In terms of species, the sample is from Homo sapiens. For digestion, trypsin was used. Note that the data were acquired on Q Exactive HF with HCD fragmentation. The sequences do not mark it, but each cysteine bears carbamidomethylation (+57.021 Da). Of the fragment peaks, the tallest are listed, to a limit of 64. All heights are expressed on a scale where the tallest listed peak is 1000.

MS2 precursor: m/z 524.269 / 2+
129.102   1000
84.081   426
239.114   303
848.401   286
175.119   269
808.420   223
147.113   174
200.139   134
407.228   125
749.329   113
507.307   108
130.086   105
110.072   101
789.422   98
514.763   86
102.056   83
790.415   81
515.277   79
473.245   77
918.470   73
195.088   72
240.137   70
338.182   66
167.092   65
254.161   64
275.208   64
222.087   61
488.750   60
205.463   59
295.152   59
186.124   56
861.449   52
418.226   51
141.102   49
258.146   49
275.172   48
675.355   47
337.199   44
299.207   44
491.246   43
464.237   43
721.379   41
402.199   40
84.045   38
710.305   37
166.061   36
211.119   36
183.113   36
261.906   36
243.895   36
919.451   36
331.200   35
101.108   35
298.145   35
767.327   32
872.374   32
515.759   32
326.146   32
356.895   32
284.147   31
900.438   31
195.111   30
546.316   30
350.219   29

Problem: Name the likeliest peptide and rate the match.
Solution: AKVEESEQK
Confidence: 0.99

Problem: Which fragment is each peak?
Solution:
- y1+, 147.113
- y2+, 275.172
- y4+, 491.246
- y6+, 749.329
- y7+, 848.401
- y8++, 488.750
- b2+, 200.139
- b3+, 299.207
- y1-H2O+, 129.102
- y1-NH3+, 130.086
- y2-NH3+, 258.146
- b2-NH3+, 183.113
- prec-NH3++, 515.759
- E-H2O immonium, 84.045
- K-NH3 immonium, 84.081
- K immonium, 101.108
- E immonium, 102.056

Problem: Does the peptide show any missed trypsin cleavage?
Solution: The chain stayed uncut after K2, which makes 1.

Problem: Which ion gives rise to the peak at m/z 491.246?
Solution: The ion at m/z 491.246 is y4+, corresponding to the last 4 residues (SEQK), charge 1+.

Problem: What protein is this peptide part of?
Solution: Protein diaphanous homolog 2 (DIAPH2, O60879), residues 488 to 496.